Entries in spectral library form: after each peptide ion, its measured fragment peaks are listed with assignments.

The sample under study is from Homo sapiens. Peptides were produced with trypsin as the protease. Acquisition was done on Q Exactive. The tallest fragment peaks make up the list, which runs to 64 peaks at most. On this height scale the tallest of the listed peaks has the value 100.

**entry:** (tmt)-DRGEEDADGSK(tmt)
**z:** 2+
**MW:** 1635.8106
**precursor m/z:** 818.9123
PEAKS
138.054 ... 9
144.065 ... 5
158.092 ... 7
158.130 ... 6
158.136 ... 9
175.119 ... 16
175.156 ... 6
176.159 ... 16
186.075 ... 6
188.160 ... 18
230.170 ... 100 [intact tag]
232.139 ... 6
247.196 ... 6
248.180 ... 5
273.211 ... 6
274.092 ... 5
345.196 ... 24 [b1]
359.211 ... 7
376.274 ... 19 [y1]
446.750 ... 6
456.277 ... 5
459.275 ... 27
463.307 ... 11 [y2]
484.272 ... 6 [b2-NH3]
501.297 ... 17 [b2]
520.328 ... 91 [y3]
587.241 ... 13
635.356 ... 6 [y4]
646.816 ... 14 [y10++]
659.366 ... 9 [a4]
670.334 ... 9 [b4-NH3]
672.385 ... 6
687.361 ... 13 [b4]
689.413 ... 16
706.391 ... 41 [y5]
771.380 ... 6
773.302 ... 13
788.407 ... 6 [a5]
799.375 ... 6 [b5-NH3]
809.905 ... 10 [parent-H2O++]
810.396 ... 19 [parent-NH3++]
816.403 ... 17 [b5]
833.431 ... 7
834.414 ... 7
859.445 ... 10
892.491 ... 8
913.418 ... 6 [b6-H2O]
914.402 ... 25 [b6-NH3]
931.430 ... 72 [b6]
950.458 ... 6 [y7]
1019.491 ... 7
1045.505 ... 11
1057.463 ... 9
1099.484 ... 7 [b8-H2O]
1100.466 ... 17 [b8-NH3]
1117.492 ... 77 [b8]
1135.497 ... 9
1136.519 ... 11 [y9]
1261.542 ... 5 [b10]
1279.555 ... 23
1445.645 ... 5
1461.671 ... 20
1478.683 ... 20
1479.686 ... 50
Match probability: 99%